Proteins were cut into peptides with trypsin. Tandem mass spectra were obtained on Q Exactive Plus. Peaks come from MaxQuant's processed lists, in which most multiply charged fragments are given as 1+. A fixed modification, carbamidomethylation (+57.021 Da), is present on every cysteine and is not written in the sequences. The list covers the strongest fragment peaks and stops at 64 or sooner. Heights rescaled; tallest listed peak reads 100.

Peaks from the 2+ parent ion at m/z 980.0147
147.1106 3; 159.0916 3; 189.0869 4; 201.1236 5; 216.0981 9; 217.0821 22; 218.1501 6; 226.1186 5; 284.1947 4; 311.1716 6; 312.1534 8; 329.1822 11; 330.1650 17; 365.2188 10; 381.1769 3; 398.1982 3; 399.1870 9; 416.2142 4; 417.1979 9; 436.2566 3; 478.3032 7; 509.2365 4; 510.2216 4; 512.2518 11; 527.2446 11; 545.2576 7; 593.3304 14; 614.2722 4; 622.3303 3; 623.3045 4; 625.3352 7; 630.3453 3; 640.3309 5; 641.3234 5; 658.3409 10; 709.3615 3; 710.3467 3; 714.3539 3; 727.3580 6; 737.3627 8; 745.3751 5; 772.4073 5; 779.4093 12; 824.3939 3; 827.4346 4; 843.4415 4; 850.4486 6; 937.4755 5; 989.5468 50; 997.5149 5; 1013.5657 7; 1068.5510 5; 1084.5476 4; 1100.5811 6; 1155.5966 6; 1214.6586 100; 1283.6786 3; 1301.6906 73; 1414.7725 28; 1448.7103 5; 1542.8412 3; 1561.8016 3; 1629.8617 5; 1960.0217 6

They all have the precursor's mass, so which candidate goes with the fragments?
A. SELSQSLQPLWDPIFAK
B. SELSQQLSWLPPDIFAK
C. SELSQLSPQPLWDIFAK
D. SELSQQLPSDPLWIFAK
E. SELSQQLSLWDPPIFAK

C

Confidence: confident
Ion assignments: 147.1106 is y1, 159.0916 is Imm-W, 189.0869 is a2, 201.1236 is y2-NH3, 216.0981 is internal-SQ, 217.0821 is b2, 218.1501 is y2, 226.1186 is internal-PQ, 311.1716 is internal-LSQ-H2O, 312.1534 is b3-H2O, 329.1822 is internal-LSQ, 330.1650 is b3, 365.2188 is y3, 399.1870 is b4-H2O, 416.2142 is internal-SQLS, 417.1979 is b4, 436.2566 is internal-PQPL, 478.3032 is y4, 512.2518 is internal-PLWD, 527.2446 is b5-H2O, 545.2576 is b5, 593.3304 is y5, 625.3352 is internal-PLWDI, 630.3453 is a6, 640.3309 is b6-H2O, 658.3409 is b6, 727.3580 is b7-H2O, 737.3627 is internal-PQPLWD, 745.3751 is b7, 772.4073 is internal-PLWDIF, 779.4093 is y6, 989.5468 is y8, 1100.5811 is y9-NH3, 1214.6586 is y10, 1283.6786 is y11-H2O, 1301.6906 is y11, 1414.7725 is y12, 1542.8412 is y13, 1629.8617 is y14